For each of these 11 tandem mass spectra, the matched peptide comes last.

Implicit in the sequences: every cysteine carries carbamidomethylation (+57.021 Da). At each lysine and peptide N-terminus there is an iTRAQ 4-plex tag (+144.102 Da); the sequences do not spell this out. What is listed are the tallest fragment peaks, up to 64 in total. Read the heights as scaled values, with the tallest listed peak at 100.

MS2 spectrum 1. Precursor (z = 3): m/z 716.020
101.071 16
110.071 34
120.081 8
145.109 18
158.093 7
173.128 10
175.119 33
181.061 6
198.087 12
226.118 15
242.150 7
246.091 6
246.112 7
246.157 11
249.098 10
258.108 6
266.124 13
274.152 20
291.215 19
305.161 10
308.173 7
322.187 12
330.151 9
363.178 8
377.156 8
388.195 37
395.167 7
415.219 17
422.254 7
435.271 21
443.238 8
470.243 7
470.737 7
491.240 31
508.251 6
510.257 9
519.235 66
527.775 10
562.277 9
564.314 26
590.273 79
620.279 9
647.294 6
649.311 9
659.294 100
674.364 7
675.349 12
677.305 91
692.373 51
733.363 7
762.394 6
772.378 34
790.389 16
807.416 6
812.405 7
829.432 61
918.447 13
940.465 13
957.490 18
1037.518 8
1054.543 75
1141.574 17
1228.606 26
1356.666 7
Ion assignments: Imm-Q (101.07), Imm-H (110.07), Imm-F (120.08), cleaved tag (145.11), y1-NH3 (158.09), y1 (175.12), internal PQ (226.12), internal LQ (242.15), internal NM (246.09), a1 (246.16), internal QE (258.11), internal QH (266.12), b1 (274.15), y2-NH3 (305.16), y2 (322.19), internal PQH (363.18), internal HQE-H2O (377.16), b2 (388.20), internal HQE (395.17), y6 2+ (415.22), y3 (435.27), y7-H2O 2+ (470.24), y7-NH3 2+ (470.74), a3 (491.24), internal HQEL (508.25), b3 (519.24), y8 2+ (527.78), a4 (562.28), y4 (564.31), b4 (590.27), internal PQHQE (620.28), a5 (649.31), b5-H2O (659.29), y5-H2O (674.36), y5-NH3 (675.35), b5 (677.31), y5 (692.37), internal PQHQEL (733.36), a6 (762.39), b6-H2O (772.38), b6 (790.39), y6-NH3 (812.41), y6 (829.43), b7 (918.45), y7-NH3 (940.47), y7 (957.49), y8-NH3 (1037.52), y8 (1054.54), y9 (1141.57), y10 (1228.61), y11 (1356.67)
Call: ENMASLQSSPQHQELFR
Estimated probability: 99%
Runners-up: -
Molecular formula: C88[13C]3H144N27[15N]O30S
Order not fixed by the main ion series: none

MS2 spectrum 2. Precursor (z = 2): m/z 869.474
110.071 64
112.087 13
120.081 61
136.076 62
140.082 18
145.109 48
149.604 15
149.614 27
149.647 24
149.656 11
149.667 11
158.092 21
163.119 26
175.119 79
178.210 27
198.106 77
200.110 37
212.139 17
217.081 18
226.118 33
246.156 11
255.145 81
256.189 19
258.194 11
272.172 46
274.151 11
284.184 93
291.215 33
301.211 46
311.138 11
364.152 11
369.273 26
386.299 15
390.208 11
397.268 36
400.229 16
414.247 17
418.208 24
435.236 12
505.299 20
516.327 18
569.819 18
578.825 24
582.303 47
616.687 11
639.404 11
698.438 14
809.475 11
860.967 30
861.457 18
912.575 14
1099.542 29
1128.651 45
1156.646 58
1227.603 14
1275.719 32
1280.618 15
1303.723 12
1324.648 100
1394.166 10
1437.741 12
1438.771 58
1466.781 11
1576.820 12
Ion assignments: Imm-R-NH3 (112.09), Imm-F (120.08), Imm-Y (136.08), cleaved tag (145.11), y1-NH3 (158.09), y1 (175.12), internal SE (217.08), internal PQ (226.12), y2-NH3 (255.15), y2 (272.17), b1 (301.21), internal FY (311.14), internal SEF (364.15), a2 (386.30), b2-NH3 (397.27), b6 2+ (414.25), y3-NH3 (418.21), y3 (435.24), b8-H2O 2+ (505.30), b9-H2O 2+ (569.82), b9 2+ (578.83), y4 (582.30), b4 (639.40), b6-H2O (809.48), prec-NH3 2+ (860.97), y9 (1099.54), a9 (1128.65), b9 (1156.65), y10 (1227.60), a10 (1275.72), b10 (1303.72), y11 (1324.65), y12 (1437.74), b11 (1466.78)
Call: RIPQSTLSEFYPR
Estimated probability: 99%
Runners-up: -
Molecular formula: C76[13C]3H124N21[15N]O22
Order not fixed by the main ion series: S5-T6, L7-E9

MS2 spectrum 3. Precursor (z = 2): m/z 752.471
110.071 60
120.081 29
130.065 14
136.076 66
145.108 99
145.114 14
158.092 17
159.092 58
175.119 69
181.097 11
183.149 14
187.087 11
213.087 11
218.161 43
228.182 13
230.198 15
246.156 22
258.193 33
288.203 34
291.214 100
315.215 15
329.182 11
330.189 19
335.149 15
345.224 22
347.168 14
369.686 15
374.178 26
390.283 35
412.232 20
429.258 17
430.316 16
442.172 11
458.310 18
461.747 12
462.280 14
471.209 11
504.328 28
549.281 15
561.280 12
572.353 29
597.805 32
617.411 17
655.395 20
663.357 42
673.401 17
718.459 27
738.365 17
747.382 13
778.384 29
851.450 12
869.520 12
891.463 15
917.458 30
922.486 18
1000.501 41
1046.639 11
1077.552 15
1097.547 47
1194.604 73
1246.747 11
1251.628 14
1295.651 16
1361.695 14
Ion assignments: cleaved tag (145.11), a1 (230.20), b1 (258.19), y1 (291.21), internal LNT (329.18), b2 (345.22), y2 (390.28), a3 (430.32), b3 (458.31), y3 (504.33), b4 (572.35), y4 (617.41), b5-H2O (655.40), b5 (673.40), y5 (718.46), b7-H2O (869.52), y8 (1046.64), y10 (1246.75)
Call: ISLNTLTLNVK
Estimated probability: 99%
Runners-up: -
Molecular formula: C62[13C]6H122N16[15N]2O19
Order not fixed by the main ion series: none

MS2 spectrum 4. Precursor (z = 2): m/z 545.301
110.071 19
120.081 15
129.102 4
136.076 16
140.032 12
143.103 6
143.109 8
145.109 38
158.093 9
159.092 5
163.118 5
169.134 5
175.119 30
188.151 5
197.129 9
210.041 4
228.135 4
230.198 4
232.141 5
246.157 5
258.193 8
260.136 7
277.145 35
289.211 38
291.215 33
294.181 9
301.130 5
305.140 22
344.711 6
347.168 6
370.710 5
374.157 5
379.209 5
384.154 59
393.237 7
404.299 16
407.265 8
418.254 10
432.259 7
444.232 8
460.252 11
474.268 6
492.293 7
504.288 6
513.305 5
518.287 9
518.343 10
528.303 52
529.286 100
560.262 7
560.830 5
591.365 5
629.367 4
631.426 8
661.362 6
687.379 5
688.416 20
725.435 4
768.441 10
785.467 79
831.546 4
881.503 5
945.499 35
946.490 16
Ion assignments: Imm-F (120.08), cleaved tag (145.11), y1-NH3 (158.09), y1 (175.12), y2 (232.14), a1 (277.15), internal PPV (294.18), b1 (305.14), y6 2+ (344.71), y3 (379.21), y7 2+ (393.24), internal PPVI (407.27), y4 (492.29), y5 (591.37), y6 (688.42), y7-NH3 (768.44), y7 (785.47)
Call: CPPVIFGR
Estimated probability: 99%
Runners-up: -
Molecular formula: C47[13C]3H80N13[15N]O11S
Order not fixed by the main ion series: none

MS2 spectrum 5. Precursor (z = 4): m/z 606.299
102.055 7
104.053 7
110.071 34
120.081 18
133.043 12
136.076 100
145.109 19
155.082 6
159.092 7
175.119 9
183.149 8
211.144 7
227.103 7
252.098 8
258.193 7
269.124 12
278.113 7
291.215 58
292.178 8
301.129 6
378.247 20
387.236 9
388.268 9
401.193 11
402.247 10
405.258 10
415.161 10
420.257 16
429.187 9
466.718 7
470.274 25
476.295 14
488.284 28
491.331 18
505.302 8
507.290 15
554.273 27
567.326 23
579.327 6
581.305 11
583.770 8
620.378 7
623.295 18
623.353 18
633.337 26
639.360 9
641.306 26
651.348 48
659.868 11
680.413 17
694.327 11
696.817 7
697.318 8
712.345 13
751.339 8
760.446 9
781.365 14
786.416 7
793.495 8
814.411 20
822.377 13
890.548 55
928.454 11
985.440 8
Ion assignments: Imm-E (102.06), Imm-M (104.05), Imm-H (110.07), Imm-F (120.08), Imm-C(cam) (133.04), Imm-Y (136.08), cleaved tag (145.11), internal PL-CO (183.15), internal PL (211.14), y1 (291.22), b1 (292.18), internal YH (301.13), y2-H2O (402.25), y2 (420.26), internal GAYH (429.19), y7-H2O 2+ (505.30), b3 (554.27), y3 (567.33), b4-H2O (623.30), b4 (641.31), y10-NH3 2+ (651.35), y10 2+ (659.87), y4 (680.41), b5-H2O (694.33), b5 (712.35), y5 (793.50), y6 (890.55)
Call: FFDSACTMGAYHPLLFEK
Estimated probability: 99%
Runners-up: -
Molecular formula: C107[13C]6H164N24[15N]2O29S2
Order not fixed by the main ion series: F2-D3, C6-M8, G9-H12

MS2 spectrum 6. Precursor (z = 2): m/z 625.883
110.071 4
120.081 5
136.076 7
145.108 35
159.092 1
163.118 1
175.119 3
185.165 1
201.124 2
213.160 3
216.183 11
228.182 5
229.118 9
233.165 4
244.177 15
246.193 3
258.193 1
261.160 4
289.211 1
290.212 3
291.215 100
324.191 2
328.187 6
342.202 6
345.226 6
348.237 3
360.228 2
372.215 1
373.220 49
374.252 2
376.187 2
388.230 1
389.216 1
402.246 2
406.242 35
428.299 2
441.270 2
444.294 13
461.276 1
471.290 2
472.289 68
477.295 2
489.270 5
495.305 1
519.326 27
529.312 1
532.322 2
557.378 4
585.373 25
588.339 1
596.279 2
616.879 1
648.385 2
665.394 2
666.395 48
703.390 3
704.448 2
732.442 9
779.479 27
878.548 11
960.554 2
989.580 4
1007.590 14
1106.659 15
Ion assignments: Imm-F (120.08), cleaved tag (145.11), internal VI-CO (185.17), internal EV-CO (201.12), internal VI (213.16), a1 (216.18), internal EV (229.12), internal IF-CO (233.17), b1 (244.18), internal IF (261.16), y1 (291.22), internal EVI-H2O (324.19), internal EVI (342.20), a2 (345.23), internal VIF (360.23), b2 (373.22), internal FID (376.19), y2-H2O (388.23), y2-NH3 (389.22), y2 (406.24), a3 (444.29), b3 (472.29), internal EVIF (489.27), y3 (519.33), a4 (557.38), b4 (585.37), prec-H2O 2+ (616.88), y4-H2O (648.39), y4 (666.40), a5 (704.45), b5 (732.44), y5 (779.48), y6 (878.55), b7 (960.55), y7-H2O (989.58), y7 (1007.59)
Call: VEVIFIDK
Estimated probability: 99%
Runners-up: -
Molecular formula: C54[13C]6H99N11[15N]2O15
Order not fixed by the main ion series: none

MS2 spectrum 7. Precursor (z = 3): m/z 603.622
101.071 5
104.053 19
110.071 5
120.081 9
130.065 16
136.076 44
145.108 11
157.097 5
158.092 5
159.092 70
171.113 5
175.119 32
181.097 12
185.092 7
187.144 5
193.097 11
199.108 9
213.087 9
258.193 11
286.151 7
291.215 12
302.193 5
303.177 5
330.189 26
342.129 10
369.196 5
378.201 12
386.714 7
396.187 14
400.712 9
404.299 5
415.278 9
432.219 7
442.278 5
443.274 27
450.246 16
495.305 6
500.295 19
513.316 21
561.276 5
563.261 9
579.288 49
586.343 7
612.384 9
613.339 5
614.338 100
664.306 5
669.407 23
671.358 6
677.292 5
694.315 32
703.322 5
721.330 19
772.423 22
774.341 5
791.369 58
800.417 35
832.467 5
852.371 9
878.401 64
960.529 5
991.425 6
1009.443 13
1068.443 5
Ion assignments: Imm-Q (101.07), Imm-M (104.05), Imm-F (120.08), cleaved tag (145.11), internal SP-CO (157.10), y1-NH3 (158.09), Imm-W (159.09), internal LG (171.11), y1 (175.12), internal SP (185.09), internal PD (213.09), y2-NH3 (286.15), a2 (302.19), y2 (303.18), b2 (330.19), internal PDE (342.13), y6 2+ (396.19), a3 (415.28), b3 (443.27), y3 (450.25), b4 (500.30), y4-H2O (561.28), y4 (579.29), a5 (586.34), b5 (614.34), y5-NH3 (677.29), y5 (694.32), a6 (772.42), y6-NH3 (774.34), y6 (791.37), b6 (800.42), y7 (878.40), y8-H2O (991.43), y8 (1009.44)
Call: GQLGNWMSPDEFQR
Estimated probability: 99%
Runners-up: -
Molecular formula: C76[13C]3H117N22[15N]O24S
Order not fixed by the main ion series: G1-Q2

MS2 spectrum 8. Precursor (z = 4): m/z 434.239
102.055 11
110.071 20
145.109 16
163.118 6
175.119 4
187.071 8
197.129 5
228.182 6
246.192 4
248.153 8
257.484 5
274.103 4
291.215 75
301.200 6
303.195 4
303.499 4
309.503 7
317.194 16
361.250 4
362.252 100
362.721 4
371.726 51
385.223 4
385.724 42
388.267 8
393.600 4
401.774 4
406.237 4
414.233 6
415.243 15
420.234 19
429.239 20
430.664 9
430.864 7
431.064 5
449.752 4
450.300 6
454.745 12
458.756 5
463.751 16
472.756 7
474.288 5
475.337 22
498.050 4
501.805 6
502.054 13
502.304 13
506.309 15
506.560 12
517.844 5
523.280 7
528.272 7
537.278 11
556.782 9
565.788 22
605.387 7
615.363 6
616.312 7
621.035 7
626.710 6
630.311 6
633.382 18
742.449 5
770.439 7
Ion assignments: Imm-E (102.06), Imm-H (110.07), cleaved tag (145.11), internal EG (187.07), b4 3+ (257.48), internal SEG (274.10), y1 (291.22), b3 2+ (317.19), y2 (362.25), b4 2+ (385.72), b5-H2O 2+ (420.23), b5 2+ (429.24), b6-H2O 2+ (463.75), b6 2+ (472.76), y3 (475.34), b7-H2O 2+ (528.27), b7 2+ (537.28), b8-H2O 2+ (556.78), b8 2+ (565.79), a3 (605.39), b9 2+ (630.31), b3 (633.38), a4 (742.45), b4 (770.44)
Call: KSEHSSEGELAK
Estimated probability: 99%
Runners-up: -
Molecular formula: C65[13C]9H124N19[15N]3O25
Order not fixed by the main ion series: K1-E3

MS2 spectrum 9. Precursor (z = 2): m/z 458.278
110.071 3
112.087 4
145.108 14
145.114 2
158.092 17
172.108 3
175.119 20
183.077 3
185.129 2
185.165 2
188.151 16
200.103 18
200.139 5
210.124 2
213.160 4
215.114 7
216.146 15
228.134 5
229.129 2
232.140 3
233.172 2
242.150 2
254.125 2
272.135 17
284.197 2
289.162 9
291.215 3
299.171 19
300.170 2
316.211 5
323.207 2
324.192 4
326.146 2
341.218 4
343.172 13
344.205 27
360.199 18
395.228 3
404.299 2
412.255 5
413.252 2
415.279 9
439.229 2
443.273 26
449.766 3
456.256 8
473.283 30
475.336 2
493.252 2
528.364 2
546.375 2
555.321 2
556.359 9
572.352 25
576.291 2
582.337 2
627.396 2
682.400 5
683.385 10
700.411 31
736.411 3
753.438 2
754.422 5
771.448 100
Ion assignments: Imm-R-NH3 (112.09), cleaved tag (145.11), y1-NH3 (158.09), y1 (175.12), internal LA (185.13), internal VL-CO (185.17), a1 (188.15), internal QV-CO (200.14), internal VL (213.16), y2-NH3 (215.11), b1 (216.15), internal QV (228.13), y2 (232.14), internal LAG (242.15), y3-NH3 (272.14), internal VLA (284.20), y3 (289.16), internal LAGG (299.17), a2 (316.21), internal QVL (341.22), y4-NH3 (343.17), b2 (344.21), y4 (360.20), internal QVLA (412.26), a3 (415.28), b3 (443.27), prec-NH3 2+ (449.77), y5-NH3 (456.26), y5 (473.28), a4 (528.36), y6-NH3 (555.32), b4 (556.36), y6 (572.35), b5 (627.40), y7-NH3 (683.39), y7 (700.41)
Call: AQVLAGGR
Estimated probability: 99%
Runners-up: -
Molecular formula: C36[13C]3H70N13[15N]O11
Order not fixed by the main ion series: none

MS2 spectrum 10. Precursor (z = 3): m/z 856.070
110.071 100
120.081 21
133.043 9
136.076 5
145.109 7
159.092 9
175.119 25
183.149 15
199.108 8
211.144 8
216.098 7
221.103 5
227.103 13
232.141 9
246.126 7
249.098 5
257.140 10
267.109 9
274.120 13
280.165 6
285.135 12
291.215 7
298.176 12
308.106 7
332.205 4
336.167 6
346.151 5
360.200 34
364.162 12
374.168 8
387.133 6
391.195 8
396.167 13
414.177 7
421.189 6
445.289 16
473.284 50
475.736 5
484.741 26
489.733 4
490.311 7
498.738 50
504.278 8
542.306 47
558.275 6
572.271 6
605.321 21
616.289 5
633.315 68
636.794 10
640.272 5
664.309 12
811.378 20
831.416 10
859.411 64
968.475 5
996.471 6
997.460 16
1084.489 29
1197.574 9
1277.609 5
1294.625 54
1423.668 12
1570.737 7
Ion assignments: Imm-H (110.07), Imm-F (120.08), Imm-C(cam) (133.04), cleaved tag (145.11), Imm-W (159.09), y1 (175.12), internal PL-CO (183.15), internal PE-CO (199.11), internal PL (211.14), internal PE (227.10), b1 (232.14), internal LC-CO (246.13), internal EH-H2O (249.10), internal HF-CO (257.14), internal EH (267.11), internal LC (274.12), internal PLS-H2O (280.17), internal HF (285.14), internal PLS (298.18), internal FC (308.11), a2 (332.21), internal PEH-H2O (346.15), b2 (360.20), internal PEH (364.16), y3-NH3 (374.17), internal CPE (387.13), y3 (391.20), internal EHF-H2O (396.17), internal EHF (414.18), internal SWF (421.19), a3 (445.29), b3 (473.28), b7-H2O 2+ (489.73), b7 2+ (498.74), y4 (504.28), b8 2+ (572.27), a4 (605.32), b4-NH3 (616.29), b4 (633.32), b9 2+ (636.79), internal PEHFE (640.27), y5 (664.31), y6 (811.38), a6 (831.42), b6 (859.41), a7 (968.48), b7 (996.47), y7 (997.46), y8 (1084.49), y9 (1197.57), y10-NH3 (1277.61), y10 (1294.63), y11 (1423.67), y12 (1570.74)
Call: SQLCPEHFEPLSWFCLSER
Estimated probability: 99%
Runners-up: -
Molecular formula: C112[13C]3H168N29[15N]O33S2
Order not fixed by the main ion series: P5-E6, S17-E18

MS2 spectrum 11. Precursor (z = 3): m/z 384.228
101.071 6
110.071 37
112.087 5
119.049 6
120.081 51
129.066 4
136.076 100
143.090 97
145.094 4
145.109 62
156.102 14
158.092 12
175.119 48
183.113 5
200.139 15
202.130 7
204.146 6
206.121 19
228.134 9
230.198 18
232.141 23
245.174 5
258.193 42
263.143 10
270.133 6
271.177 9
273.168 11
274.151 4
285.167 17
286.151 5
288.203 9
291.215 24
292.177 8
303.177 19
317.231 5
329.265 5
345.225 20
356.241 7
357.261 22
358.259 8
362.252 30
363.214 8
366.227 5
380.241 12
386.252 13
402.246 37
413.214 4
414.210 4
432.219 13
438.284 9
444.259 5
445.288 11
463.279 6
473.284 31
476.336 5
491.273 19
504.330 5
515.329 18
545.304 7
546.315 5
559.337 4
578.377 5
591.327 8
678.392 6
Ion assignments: Imm-Q (101.07), Imm-R-NH3 (112.09), Imm-Y (136.08), cleaved tag (145.11), y1-NH3 (158.09), y1 (175.12), a1 (204.15), b1 (232.14), y2-NH3 (271.18), y2 (288.20), a2 (317.23), b2 (345.23), y3 (402.25), a3 (445.29), b3 (473.28), y4 (515.33), y5 (678.39)
Call: SLQYLNLR
Estimated probability: 99%
Runners-up: -
Molecular formula: C49[13C]3H87N14[15N]O14
Order not fixed by the main ion series: none

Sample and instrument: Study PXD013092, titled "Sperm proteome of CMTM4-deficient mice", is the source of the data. Organism: Mus musculus. Conditions of this sample: material: sperm; itraq mix: Cmtm4 knockout and wild type. Protease: trypsin. Instrument: Q Exactive.